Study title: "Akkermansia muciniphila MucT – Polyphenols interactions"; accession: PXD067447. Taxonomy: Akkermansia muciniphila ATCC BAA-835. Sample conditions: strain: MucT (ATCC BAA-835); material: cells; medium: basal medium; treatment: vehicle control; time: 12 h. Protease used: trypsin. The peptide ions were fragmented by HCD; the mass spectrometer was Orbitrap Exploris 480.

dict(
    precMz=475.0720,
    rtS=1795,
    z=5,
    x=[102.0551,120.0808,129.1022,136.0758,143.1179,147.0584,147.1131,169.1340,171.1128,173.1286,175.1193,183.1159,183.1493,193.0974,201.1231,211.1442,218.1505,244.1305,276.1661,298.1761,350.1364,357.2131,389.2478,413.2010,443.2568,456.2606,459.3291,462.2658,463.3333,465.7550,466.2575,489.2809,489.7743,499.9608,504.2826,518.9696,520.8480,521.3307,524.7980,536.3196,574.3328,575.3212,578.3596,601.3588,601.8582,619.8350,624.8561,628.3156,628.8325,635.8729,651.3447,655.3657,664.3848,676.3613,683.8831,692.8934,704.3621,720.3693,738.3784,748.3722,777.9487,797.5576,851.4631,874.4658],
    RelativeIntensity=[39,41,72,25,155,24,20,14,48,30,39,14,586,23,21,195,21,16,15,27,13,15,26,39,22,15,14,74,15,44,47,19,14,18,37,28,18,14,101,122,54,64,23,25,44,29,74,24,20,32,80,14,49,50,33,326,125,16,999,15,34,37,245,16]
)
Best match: KDIFAELGLGGDDDKPKILKAK, probability 0.99
Formula: C107H179N27O33; Matched intensity: 27%; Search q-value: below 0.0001
Ions assigned: [(692.8934, "y13²⁺"), (704.3621, "b6"), (462.2658, "y13³⁺"), (129.1022, "y1-H2O"), (575.3212, "b5"), (664.3848, "y12²⁺"), (120.0808, "immonium F"), (102.0551, "immonium E"), (504.2826, "b4"), (797.5576, "y7"), (777.9487, "y15²⁺"), (683.8831, "y13-H2O²⁺"), (635.8729, "y11²⁺"), (518.9696, "y15³⁺"), (578.3596, "y10²⁺"), (443.2568, "y12³⁺"), (201.1231, "y2-NH3"), (218.1505, "y2"), (147.1131, "y1"), (499.9608, "y14³⁺"), (520.8480, "y9²⁺"), (874.4658, "b8"), (244.1305, "b2"), (463.3333, "y8²⁺"), (357.2131, "b3"), (459.3291, "y4")]